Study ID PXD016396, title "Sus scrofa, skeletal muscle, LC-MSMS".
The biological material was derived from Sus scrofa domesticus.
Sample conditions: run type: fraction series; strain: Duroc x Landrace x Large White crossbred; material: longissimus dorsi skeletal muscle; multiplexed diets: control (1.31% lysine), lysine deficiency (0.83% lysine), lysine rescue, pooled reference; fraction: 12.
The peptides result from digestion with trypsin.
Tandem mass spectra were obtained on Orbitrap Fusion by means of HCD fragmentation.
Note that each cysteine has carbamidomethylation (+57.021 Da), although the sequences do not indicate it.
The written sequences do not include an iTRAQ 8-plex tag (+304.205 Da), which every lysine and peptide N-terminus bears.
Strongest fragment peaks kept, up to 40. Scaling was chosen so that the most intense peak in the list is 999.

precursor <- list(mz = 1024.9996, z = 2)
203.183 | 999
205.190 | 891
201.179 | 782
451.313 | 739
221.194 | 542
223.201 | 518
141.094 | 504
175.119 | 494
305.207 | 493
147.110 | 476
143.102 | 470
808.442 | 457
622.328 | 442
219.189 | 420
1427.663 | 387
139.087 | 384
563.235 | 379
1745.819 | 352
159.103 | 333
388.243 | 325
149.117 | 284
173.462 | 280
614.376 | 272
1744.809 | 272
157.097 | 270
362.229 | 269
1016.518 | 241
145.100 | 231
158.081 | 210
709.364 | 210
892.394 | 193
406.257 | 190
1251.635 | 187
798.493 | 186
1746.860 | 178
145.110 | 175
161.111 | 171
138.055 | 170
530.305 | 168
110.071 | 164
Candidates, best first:
  TTDSFSTLTVENCNR [85%]
Mods: only the fixed ones
Molecular formula: C77[13C]7H137N24[15N]O32S
Mass error: +2.9 ppm
Matched intensity: 16%
Cleavages seen: 6 of 14
Cleavage: one end was not made by the enzyme
Stretches of unproven order: T2-D3, F5-L8, T9-E11, N12-N14
Fragment annotation:
175.119 y1
406.257 b1
563.235 y4
622.328 b3
709.364 b4
892.394 y7
1427.663 y12